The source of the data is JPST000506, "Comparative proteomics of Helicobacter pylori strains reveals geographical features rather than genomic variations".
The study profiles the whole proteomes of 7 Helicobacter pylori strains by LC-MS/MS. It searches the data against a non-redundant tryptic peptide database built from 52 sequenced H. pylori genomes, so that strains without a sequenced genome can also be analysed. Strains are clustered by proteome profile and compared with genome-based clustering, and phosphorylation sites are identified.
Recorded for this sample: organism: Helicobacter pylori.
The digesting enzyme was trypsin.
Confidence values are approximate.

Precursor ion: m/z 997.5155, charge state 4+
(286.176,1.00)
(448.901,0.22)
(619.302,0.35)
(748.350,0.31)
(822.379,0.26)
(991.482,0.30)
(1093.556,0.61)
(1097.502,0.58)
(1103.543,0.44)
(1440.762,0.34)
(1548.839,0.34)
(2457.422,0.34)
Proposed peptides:
1) SVVLPGVEGEFGVLYGHSNM(+15.99)ITLLQAGVIEIETENQK: low, 60%
Precursor neutral mass: 3986.033 Da
Assigned peaks: b3 = 286.18; y5 = 619.30; y6 = 748.35; y9 = 1103.54